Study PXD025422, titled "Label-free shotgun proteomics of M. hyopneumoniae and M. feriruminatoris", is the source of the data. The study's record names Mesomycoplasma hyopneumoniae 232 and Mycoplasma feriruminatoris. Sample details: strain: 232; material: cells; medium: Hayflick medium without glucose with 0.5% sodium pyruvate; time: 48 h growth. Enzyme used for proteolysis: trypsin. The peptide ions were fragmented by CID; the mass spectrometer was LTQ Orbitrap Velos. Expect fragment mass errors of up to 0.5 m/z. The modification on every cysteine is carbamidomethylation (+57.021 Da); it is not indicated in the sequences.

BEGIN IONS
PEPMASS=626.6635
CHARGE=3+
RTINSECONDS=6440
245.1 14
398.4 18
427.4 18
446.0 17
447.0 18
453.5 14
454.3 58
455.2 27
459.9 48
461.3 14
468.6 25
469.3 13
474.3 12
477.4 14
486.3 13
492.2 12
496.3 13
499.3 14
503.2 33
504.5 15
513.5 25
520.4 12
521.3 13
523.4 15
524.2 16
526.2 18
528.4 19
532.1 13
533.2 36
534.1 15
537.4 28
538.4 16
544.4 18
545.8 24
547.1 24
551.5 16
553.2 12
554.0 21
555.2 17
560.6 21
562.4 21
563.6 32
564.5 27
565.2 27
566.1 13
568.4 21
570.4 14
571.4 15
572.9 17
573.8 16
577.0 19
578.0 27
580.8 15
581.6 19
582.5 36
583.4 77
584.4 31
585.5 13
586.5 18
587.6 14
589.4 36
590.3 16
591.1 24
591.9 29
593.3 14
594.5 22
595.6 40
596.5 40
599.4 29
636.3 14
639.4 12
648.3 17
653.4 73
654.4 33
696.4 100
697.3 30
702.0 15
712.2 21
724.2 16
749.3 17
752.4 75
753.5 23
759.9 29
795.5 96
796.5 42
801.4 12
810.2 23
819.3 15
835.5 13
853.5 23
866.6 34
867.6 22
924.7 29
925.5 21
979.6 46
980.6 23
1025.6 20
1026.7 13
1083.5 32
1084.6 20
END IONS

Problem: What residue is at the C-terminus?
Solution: Lysine, symbol K.

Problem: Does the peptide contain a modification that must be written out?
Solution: No, nothing to report.

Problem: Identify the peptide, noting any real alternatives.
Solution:
* RFEGYVTTEVLEGHLK [very high]

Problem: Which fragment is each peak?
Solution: y6 = 696.4, y7 = 795.5, y5 = 583.4, b6 = 752.4, b5 = 653.4, y4 = 454.3, y7 M+1 = 796.5, b15 2+ = 866.6, b5 M+1 = 654.4, b9 = 1083.5, y5 M+1 = 584.4, y6 M+1 = 697.3, b10 2+ = 591.9, y9 2+ = 513.5, b7 = 853.5, b6 M+1 = 753.5, b14 2+ = 810.2, b9 M+1 = 1084.6, y9 = 1025.6, b7 2+ = 427.4, b5-NH3 = 636.3, y9 M+1 = 1026.7

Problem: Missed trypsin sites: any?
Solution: Missed after R1; count 1.

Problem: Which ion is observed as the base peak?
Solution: The peak at m/z 696.4 is the ion y6, which here means the last 6 residues (LEGHLK), charge 1+.

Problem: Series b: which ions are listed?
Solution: b5, b6, b7, b9, b10, b14 and b15.

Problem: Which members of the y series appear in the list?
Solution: y4, y5, y6, y7 and y9.